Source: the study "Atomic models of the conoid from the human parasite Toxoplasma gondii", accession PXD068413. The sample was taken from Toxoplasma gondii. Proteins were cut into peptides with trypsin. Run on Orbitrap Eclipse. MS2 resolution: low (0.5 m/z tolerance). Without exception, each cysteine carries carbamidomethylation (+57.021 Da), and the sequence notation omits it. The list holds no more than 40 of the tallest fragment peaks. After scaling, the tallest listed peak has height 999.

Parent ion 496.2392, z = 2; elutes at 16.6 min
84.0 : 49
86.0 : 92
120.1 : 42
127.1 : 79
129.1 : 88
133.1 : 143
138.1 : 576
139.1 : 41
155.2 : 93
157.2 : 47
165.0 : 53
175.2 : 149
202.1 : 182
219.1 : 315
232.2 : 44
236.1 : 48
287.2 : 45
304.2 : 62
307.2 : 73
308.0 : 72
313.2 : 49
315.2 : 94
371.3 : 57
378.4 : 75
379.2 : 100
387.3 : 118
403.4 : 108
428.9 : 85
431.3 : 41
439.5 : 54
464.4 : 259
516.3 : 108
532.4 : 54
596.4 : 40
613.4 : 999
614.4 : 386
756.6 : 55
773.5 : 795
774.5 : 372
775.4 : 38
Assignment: AM[+15.9949]CPIVER
Posterior probability: 99%
Chemical formula: C40H70N12O13S2 | Calculated monoisotopic mass: 990.4627 Da | Intensity explained: 65% | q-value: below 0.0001 | Protein: Ribosomal protein RPS5 (RPS5, A0A125YNF9) | Position in protein: 52-59 | Protein's organism: Toxoplasma gondii | Order taken from the database: A1-M2
Peak identities: imm L/I (86.0), y1-H2O (157.2), y1 (175.2), b2-NH3 (202.1), b2 (219.1), y2-NH3 (287.2), y2 (304.2), y5^2 (307.2), b3 (379.2), y6^2 (387.3), y3 (403.4), y4 (516.3), y5-NH3 (596.4), y5 (613.4), y5 M+1 (614.4), y6 (773.5), y6 M+1 (774.5)